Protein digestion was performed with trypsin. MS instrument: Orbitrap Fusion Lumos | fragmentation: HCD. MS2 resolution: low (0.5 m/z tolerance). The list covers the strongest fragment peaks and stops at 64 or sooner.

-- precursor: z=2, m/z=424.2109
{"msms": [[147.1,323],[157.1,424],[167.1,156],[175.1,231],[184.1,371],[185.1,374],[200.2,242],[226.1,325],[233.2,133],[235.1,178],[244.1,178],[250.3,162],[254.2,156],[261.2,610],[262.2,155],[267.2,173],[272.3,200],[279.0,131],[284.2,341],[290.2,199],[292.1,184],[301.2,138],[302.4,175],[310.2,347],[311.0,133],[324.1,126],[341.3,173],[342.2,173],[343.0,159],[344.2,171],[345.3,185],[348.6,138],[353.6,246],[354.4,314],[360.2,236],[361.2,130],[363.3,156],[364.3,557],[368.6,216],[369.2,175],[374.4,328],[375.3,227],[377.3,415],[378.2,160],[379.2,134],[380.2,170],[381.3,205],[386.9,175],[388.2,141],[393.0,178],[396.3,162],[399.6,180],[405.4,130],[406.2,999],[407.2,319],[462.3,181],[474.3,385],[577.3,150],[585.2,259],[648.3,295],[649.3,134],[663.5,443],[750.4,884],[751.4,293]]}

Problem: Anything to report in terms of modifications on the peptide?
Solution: No, none.

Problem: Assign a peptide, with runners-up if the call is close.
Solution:
1. PSSSDINK (prob. 98%)

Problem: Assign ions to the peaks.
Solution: {"y1": 147.1, "a2": 157.1, "b2-H2O": 167.1, "b2": 185.1, "a3 or y2-NH3": 244.1, "b3-H2O": 254.2, "y2": 261.2, "b3": 272.3, "y3": 374.4, "b5": 474.3, "y6": 663.5, "y7": 750.4, "y7 iso1": 751.4}